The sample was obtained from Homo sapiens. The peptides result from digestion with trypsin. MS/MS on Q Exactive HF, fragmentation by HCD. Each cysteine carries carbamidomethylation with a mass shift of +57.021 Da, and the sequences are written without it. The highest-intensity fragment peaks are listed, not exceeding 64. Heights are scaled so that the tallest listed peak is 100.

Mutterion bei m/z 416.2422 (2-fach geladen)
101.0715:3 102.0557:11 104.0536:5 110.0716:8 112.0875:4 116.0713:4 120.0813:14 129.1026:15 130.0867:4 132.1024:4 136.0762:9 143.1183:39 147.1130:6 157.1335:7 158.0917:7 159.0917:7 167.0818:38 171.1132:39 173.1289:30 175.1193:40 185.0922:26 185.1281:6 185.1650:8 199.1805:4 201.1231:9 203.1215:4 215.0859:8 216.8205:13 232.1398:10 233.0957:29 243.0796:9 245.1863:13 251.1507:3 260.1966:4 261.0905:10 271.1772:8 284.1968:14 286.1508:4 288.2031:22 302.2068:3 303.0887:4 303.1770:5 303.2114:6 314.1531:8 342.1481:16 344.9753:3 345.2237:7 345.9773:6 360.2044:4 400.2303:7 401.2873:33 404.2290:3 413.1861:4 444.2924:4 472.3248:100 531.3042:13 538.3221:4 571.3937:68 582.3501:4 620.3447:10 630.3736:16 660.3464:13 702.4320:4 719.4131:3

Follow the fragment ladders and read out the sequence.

The 2+ precursor ion, m/z 416.2422, has neutral mass 830.470 Da.

y ladder, starting at 19.018 for water plus a proton, read from the C-terminus:
y1 175.1193: +156.1015 = R
y2 288.2031: +113.0838 = L/I
y3 401.2873: +113.0842 = L/I
y4 472.3248: +71.0375 = A
y5 571.3937: +99.0689 = V
y6 702.4320: +131.0383 = M
Last y ion to whole peptide (MH+): 129.05 = E

Peptide match EMVALLR; calc. mass 830.468 Da. Caveat: nothing in these steps tells L from I.

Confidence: almost certain, 99%
Annotated peaks:
m/z 175.12: y1
m/z 288.20: y2
m/z 401.29: y3
m/z 472.32: y4
m/z 571.39: y5
m/z 702.43: y6
m/z 261.09: b2
m/z 158.09: y1-NH3
m/z 271.18: y2-NH3
m/z 243.08: b2-H2O
m/z 342.15: b3-H2O
m/z 413.19: b4-H2O
m/z 102.06: a1
m/z 233.10: a2
m/z 143.12: VA-CO internal
m/z 157.13: AL-CO internal
m/z 171.11: VA internal
m/z 185.13: AL internal
m/z 284.20: VAL internal
m/z 104.05: immonium M
m/z 112.09: immonium R-NH3